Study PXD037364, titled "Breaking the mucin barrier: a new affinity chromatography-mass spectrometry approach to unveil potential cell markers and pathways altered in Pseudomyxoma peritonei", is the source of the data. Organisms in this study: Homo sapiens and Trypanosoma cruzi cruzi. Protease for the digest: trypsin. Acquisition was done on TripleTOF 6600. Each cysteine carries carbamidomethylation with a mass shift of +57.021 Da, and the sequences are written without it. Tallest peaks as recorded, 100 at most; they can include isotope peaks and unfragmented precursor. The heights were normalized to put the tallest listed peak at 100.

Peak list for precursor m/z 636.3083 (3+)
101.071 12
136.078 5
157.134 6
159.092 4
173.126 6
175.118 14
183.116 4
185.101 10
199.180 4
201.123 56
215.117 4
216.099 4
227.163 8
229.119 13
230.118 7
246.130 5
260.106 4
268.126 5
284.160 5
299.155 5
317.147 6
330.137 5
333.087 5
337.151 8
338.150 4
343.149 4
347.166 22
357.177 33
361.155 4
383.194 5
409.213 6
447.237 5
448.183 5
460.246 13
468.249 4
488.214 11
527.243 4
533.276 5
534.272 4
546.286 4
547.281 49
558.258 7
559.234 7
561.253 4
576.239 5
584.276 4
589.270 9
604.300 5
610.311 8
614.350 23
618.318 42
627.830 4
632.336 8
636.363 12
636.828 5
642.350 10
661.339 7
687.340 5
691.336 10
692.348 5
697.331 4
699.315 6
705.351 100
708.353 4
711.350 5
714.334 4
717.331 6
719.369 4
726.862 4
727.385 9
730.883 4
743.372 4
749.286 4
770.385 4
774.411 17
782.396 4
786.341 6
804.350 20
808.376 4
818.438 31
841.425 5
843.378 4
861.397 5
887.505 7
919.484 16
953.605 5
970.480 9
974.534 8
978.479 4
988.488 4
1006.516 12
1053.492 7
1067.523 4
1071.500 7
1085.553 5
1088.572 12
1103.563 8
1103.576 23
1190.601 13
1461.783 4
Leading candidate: DIQMTQTPSSLSASLGDR (99%)
Backbone bonds with an ion: 12 of 17
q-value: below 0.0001
Precursor neutral mass: 1905.903 Da
What each peak is: 101.071 (Q immonium), 175.118 (y1), 201.123 (a2), 229.119 (b2), 260.106 (internal QM), 330.137 (y3-NH3), 347.166 (y3), 357.177 (b3), 361.155 (internal QMT), 460.246 (y4), 488.214 (b4), 547.281 (y5), 589.270 (b5), 618.318 (y6), 687.340 (y7-H2O), 699.315 (b6-H2O), 705.351 (y7), 717.331 (b6), 818.438 (y8), 1190.601 (y12)